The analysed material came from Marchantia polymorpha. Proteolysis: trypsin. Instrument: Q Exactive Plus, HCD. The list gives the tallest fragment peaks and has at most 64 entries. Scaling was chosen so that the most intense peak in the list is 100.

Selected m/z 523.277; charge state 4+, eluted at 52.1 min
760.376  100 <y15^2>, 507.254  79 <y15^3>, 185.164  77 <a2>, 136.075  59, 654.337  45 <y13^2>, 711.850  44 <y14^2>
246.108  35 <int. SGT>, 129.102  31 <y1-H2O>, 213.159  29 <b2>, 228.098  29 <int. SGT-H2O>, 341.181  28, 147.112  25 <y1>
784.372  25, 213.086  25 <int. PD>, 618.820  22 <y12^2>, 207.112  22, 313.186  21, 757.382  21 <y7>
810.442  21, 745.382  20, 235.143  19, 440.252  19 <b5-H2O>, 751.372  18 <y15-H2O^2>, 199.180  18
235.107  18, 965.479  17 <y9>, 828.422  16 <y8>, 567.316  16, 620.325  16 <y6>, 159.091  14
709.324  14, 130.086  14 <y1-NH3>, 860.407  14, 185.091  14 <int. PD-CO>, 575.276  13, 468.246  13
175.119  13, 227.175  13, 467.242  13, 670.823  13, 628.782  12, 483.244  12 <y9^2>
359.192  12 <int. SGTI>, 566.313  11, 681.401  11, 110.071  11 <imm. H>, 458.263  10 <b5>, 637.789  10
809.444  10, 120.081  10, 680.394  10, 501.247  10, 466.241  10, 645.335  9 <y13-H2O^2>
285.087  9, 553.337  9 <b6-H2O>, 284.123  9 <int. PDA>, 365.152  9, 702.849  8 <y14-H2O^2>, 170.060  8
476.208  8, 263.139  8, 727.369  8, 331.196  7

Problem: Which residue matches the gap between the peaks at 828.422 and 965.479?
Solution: The residue mass of histidine (H) is 137.059, which matches the gap of 137.057.

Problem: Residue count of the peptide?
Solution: 21 residues long.

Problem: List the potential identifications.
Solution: LVSGTIPDAGTIHAHGSETVK (confidence 99%)

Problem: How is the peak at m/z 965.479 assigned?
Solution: m/z 965.479 is assigned as y9, that is, the last 9 residues (HAHGSETVK), charge 1+.

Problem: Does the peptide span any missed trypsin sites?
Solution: None present.